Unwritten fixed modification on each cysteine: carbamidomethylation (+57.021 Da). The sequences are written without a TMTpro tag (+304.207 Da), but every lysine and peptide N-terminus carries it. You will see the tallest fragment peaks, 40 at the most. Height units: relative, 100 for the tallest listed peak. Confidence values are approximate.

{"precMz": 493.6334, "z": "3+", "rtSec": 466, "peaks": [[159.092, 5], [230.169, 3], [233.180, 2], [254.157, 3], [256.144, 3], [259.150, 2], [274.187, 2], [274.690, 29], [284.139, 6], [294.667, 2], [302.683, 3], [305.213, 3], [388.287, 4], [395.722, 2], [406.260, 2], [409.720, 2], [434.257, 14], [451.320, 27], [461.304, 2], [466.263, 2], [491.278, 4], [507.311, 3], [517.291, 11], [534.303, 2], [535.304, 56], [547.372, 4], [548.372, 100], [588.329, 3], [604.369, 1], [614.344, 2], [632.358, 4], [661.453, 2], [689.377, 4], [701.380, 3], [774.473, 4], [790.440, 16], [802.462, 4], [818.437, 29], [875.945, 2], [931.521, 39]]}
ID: ETPWLPK
Match probability: 99%
Close rivals: none found
Elemental formula: C58[13C]14H113N11[15N]4O17
Share of listed intensity explained: 86%
Bond coverage: 6 of 6
Protein match: Protein-arginine deiminase type-2 (PADI2, Q9Y2J8)
Protein's organism: Homo sapiens
Assigned peaks:
Imm-W 159.092
internal-PW-CO 256.144
y2^2 274.690
internal-PW 284.139
intact tag 305.213
a1 406.260
b1 434.257
y1 451.320
a2 507.311
b2-H2O 517.291
b2 535.304
y2 548.372
b3-H2O 614.344
b3 632.358
y3 661.453
a4 790.440
b4 818.437
b5 931.521

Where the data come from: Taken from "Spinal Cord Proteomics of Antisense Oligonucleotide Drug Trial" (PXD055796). The sample analysed here came from Homo sapiens. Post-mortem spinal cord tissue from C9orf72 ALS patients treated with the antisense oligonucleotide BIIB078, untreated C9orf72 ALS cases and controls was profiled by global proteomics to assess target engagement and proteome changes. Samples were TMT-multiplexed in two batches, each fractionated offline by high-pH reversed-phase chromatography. Experimental condition: run type: fraction series; material: spinal cord tissue; extract: high-pH reversed-phase peptide fraction; fraction: 06. Proteins were proteolysed with trypsin. Recorded with HCD fragmentation (instrument: Orbitrap Astral).